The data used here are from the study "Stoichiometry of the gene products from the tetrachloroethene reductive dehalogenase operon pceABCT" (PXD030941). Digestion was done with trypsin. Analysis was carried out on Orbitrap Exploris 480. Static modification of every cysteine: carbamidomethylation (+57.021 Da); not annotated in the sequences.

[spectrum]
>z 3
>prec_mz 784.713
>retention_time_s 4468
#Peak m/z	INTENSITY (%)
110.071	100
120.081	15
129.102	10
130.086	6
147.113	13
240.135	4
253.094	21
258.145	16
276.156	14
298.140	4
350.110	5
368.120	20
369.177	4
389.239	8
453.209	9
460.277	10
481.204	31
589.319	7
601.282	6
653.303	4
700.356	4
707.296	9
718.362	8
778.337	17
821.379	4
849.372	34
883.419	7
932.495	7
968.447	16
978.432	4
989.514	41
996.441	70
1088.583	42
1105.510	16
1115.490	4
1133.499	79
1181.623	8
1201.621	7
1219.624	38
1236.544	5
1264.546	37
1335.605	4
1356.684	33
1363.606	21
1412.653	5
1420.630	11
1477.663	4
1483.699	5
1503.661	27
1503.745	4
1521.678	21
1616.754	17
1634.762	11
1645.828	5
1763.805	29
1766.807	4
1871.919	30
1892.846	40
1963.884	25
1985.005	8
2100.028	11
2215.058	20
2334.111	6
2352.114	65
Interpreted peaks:
* 110.07 = imm H
* 120.08 = imm F
* 129.10 = y_1-H2O
* 130.09 = y_1-NH3
* 147.11 = y_1
* 253.09 = b_2
* 258.15 = y_2-H2O
* 276.16 = y_2
* 298.14 = internal PEA
* 350.11 = b_3-H2O
* 368.12 = b_3
* 369.18 = internal PEAA
* 389.24 = y_3
* 453.21 = a_4
* 460.28 = y_4
* 481.20 = b_4
* 589.32 = y_5
* 653.30 = internal PEAAFH
* 700.36 = y_6-H2O
* 707.30 = b_6
* 718.36 = y_6
* 778.34 = b_7
* 821.38 = a_8
* 849.37 = b_8
* 932.50 = y_8
* 968.45 = a_9
* 978.43 = b_9-H2O
* 989.51 = y_9
* 996.44 = b_9
* 1088.58 = y_10
* 1105.51 = a_10
* 1115.49 = b_10-H2O
* 1133.50 = b_10
* 1201.62 = y_11-H2O
* 1219.62 = y_11
* 1236.54 = a_11
* 1264.55 = b_11
* 1356.68 = y_12
* 1363.61 = b_12
* 1420.63 = b_13
* 1503.66 = b_14-H2O
* 1503.75 = y_13
* 1521.68 = b_14
* 1616.75 = b_15-H2O
* 1634.76 = b_15
* 1645.83 = y_15
* 1763.81 = b_16
* 1871.92 = y_17
* 1892.85 = b_17
* 1963.88 = b_18
* 1985.01 = y_18
* 2100.03 = y_19
* 2215.06 = y_20
* 2352.11 = precursor
Candidate sequences:
1. HDN[Deamidated]LPEAAFHMVGTIEEAIEK, probability 99%
Modified residues: deamidation on N3
Chemical formula: C103H158N26O35S
Backbone bonds with an ion: 19 of 20
Measured neutral mass: 2351.117 Da
Residues whose order the peaks leave open: P5-E6